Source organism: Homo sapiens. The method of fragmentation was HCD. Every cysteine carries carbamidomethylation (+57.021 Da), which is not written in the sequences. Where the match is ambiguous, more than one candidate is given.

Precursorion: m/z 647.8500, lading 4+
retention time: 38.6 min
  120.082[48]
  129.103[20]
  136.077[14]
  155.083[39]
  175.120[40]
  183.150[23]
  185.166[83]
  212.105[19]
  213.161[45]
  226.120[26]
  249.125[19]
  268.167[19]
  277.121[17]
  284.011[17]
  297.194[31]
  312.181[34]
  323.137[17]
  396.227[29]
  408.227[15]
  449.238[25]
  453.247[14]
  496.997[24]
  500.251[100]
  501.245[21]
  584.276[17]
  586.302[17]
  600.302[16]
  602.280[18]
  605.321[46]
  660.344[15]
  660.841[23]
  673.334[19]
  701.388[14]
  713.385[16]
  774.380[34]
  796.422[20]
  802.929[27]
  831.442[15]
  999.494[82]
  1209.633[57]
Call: LVADSNLTLGPGLQPLPQTSHHHR
ID confidence: very strong, 99%
Competing matches: -
Mods: none | Observed mass: 2587.371 Da
Fragment matches:
internal GP 155.083
y(1) 175.120
a(2) 185.166
internal GPG 212.105
b(2) 213.161
internal QP 226.120
internal LGP 268.167
y(2) 312.181
internal PGLQ 396.227
y(3) 449.238
y(8)(2+) 500.251
y(4) 586.302
b(6) 600.302
y(10)(2+) 605.321
y(11)-18(2+) 660.344
y(11)-17(2+) 660.841
y(5) 673.334
b(7) 713.385
y(6) 774.380
b(8)-18 796.422
y(14)(2+) 802.929
y(15)(2+) 831.442
y(8) 999.494
y(10) 1209.633